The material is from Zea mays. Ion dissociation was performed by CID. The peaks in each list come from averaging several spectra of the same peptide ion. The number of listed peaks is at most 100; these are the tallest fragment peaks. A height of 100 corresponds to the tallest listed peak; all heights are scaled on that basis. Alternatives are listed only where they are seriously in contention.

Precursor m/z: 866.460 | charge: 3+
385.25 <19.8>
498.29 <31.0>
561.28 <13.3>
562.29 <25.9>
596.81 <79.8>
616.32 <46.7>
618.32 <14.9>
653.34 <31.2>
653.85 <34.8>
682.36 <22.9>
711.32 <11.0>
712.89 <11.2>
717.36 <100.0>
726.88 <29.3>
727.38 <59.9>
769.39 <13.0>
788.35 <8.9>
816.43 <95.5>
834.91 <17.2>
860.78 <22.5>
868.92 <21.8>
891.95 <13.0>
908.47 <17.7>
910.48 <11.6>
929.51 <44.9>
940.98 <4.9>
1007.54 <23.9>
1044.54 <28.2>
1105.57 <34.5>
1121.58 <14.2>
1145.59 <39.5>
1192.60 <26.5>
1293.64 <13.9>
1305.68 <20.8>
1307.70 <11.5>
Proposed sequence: LPSLSPSPEVNALFTDLVTAC[Carbamidomethyl]IPR
Posterior probability: 98%
Lower-ranked matches: n/a
Modified residues: carbamidomethylation on C21 | Theoretical neutral mass: 2596.3571 Da | Bonds covered: 14 of 23 | Order taken from the database: L1-S5, P6-S7, P8-E9, A20-C21, I22-R24
Marked peaks:
* 385.25 = y3
* 498.29 = b5
* 616.32 = y5
* 682.36 = b7
* 717.36 = y6
* 816.43 = y7
* 860.78 = p-NH3³⁺
* 908.47 = b9
* 929.51 = y8
* 1007.54 = b10
* 1044.54 = y9
* 1121.58 = b11
* 1145.59 = y10
* 1192.60 = b12
* 1305.68 = b13